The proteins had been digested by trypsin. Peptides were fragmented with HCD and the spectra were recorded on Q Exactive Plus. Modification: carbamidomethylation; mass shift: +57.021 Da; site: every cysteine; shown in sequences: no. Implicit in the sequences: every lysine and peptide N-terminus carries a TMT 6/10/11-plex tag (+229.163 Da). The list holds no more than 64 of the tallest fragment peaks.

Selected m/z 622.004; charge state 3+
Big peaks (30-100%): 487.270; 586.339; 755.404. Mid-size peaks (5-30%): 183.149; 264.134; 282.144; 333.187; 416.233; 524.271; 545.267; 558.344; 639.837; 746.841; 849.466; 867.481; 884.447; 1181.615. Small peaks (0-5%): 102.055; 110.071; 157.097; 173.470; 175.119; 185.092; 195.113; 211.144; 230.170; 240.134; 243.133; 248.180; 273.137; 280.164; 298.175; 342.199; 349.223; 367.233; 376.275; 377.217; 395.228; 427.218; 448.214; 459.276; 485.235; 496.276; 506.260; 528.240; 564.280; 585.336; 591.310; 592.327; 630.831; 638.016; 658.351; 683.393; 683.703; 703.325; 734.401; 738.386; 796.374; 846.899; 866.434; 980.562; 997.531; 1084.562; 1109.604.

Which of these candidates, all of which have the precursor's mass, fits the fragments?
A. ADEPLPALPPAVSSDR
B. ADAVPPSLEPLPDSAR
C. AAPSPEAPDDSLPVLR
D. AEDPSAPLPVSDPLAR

Answer: B

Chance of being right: 99%
Assigned peaks: 175.119 -> y1, 333.187 -> y3, 448.214 -> y4, 545.267 -> y5, 273.137 -> y5^2, 658.351 -> y6, 755.404 -> y7, 884.447 -> y8, 997.531 -> y9, 1084.562 -> y10, 1181.615 -> y11, 591.310 -> y11^2, 639.837 -> y12^2, 416.233 -> b2, 487.270 -> b3, 586.339 -> b4, 683.393 -> b5, 867.481 -> b7, 980.562 -> b8, 1109.604 -> b9, 528.240 -> y5-NH3, 264.134 -> y5-H2O^2, 866.434 -> y8-H2O, 630.831 -> y12-H2O^2, 849.466 -> b7-H2O, 459.276 -> a3, 558.344 -> a4, 157.097 -> int(PS-CO), 183.149 -> int(PL-CO), 185.092 -> int(PS), 195.113 -> int(PP), 211.144 -> int(PL), 243.133 -> int(LE), 280.164 -> int(PSL-H2O), 282.144 -> int(PPS), 298.175 -> int(PSL), 395.228 -> int(PPSL), 427.218 -> int(PSLE), 524.271 -> int(PPSLE), 102.055 -> immonium E, 230.170 -> cleaved tag